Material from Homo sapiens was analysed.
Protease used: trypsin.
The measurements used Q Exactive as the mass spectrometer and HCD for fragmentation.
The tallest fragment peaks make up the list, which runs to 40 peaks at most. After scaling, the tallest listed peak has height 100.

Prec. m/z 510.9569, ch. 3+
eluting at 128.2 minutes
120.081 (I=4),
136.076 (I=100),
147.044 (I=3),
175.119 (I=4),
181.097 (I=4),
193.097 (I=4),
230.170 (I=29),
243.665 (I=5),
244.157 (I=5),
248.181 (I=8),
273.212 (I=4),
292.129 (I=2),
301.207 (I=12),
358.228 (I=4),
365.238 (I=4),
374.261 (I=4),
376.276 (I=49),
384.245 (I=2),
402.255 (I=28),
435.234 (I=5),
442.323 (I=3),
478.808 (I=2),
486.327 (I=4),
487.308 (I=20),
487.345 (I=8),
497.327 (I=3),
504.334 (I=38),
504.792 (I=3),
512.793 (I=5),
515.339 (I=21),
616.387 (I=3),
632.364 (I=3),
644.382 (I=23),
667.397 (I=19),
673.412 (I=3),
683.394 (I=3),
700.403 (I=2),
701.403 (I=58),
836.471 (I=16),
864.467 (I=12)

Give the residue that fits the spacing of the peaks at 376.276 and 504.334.
Gap: 128.058 | Match: glutamine (Q) | Residue mass: 128.059

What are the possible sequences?
(+229.16)-ATIEGYYQK(+229.16) (0.99)

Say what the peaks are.
y1 at 376.276; y2 at 504.334; y3 at 667.397; b1 at 301.207; b2 at 402.255; b3 at 515.339; b4 at 644.382; b5 at 701.403; b6 at 864.467; y2-H2O at 486.327; y2-NH3 at 487.308; y2-NH3++ at 244.157; b2-H2O at 384.245; b3-H2O at 497.327; b5-H2O at 683.394; a1 at 273.212; a2 at 374.261; a3 at 487.345; a4 at 616.387; a5 at 673.412; a6 at 836.471; internal-YQ at 292.129; immonium Y at 136.076; intact tag at 230.170